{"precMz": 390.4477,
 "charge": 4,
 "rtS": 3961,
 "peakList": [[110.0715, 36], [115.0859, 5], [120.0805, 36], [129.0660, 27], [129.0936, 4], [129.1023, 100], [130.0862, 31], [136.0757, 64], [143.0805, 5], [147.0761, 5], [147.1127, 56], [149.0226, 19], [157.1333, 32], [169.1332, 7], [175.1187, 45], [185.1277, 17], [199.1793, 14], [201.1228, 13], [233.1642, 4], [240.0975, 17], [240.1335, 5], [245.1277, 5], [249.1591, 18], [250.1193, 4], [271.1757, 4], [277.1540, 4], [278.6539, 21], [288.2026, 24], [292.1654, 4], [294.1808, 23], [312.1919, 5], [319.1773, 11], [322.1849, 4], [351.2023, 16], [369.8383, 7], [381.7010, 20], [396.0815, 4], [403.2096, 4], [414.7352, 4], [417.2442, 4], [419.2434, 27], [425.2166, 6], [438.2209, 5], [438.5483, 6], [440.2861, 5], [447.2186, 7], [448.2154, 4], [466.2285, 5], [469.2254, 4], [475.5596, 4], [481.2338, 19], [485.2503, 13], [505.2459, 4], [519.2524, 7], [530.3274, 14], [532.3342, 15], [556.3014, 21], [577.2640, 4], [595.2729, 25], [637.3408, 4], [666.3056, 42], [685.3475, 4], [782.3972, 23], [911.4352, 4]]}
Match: VEQYKEPEHMLR
Match probability: 99%
Precursor error: +0.5 ppm | Intensity explained: 29% | Bonds covered: 7 of 11 | From protein: HP domain-containing protein (TRIADDRAFT_54421, B3RRZ6) | Protein positions: 496-507 | Observed mass: 1557.762 Da | Residues the ladder does not order: V1-K5
Peak annotations:
y1 175.1187
y2 288.2026
y3 419.2434
y4 556.3014
y4++ 278.6539
y5 685.3475
y6 782.3972
y7 911.4352
y2-NH3 271.1757
y7-H2O++ 447.2186
a2 201.1228
H immonium 110.0715
Y immonium 136.0757

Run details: The sample analysed here came from Trichoplax sp. H2. The sample: material: whole animals. Enzyme used for proteolysis: trypsin. MS/MS on Q Exactive, fragmentation by HCD.